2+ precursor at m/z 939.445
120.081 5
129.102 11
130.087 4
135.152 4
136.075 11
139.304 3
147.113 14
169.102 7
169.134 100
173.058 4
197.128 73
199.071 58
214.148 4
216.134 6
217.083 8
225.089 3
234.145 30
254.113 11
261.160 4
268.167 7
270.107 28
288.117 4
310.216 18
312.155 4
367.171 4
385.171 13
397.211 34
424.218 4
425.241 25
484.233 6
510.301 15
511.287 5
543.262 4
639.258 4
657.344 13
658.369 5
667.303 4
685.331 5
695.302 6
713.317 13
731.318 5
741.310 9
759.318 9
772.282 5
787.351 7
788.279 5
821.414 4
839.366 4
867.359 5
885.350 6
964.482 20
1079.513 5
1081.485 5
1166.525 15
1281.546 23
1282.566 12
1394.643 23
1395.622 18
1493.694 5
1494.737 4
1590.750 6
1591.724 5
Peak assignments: 120.081 is imm F; 129.102 is y1-H2O; 130.087 is y1-NH3; 136.075 is imm Y; 147.113 is y1; 169.134 is internal-PV-CO; 197.128 is internal-PV; 199.071 is b2-H2O; 216.134 is y2-H2O; 217.083 is b2; 234.145 is y2; 261.160 is internal-FI; 268.167 is internal-APV; 270.107 is b3-H2O; 288.117 is b3; 385.171 is b4; 397.211 is y3; 425.241 is internal-PVLD; 484.233 is b5; 510.301 is y4; 964.482 is y8; 1079.513 is y9; 1166.525 is y10; 1281.546 is y11; 1394.643 is y12; 1493.694 is y13; 1590.750 is y14
Top candidate: DTAPVLDSDGSYFIYSK
Chance of being right: 0.99
Other possibilities: -
PTMs: none
Chemical formula: C85H124N18O30
Calculated mass: 1876.8731 Da
Explained intensity: 71%
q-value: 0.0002

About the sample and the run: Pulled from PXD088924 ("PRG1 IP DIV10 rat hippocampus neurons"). Organism(s): Rattus norvegicus. Sample details: material: primary hippocampal neurons, immunoprecipitate; time: 10 days in vitro. Digestion of the proteins employed trypsin. Data acquired on Q Exactive HF-X. Processing: isotope clusters collapsed and converted to charge 1; other peaks left as measured.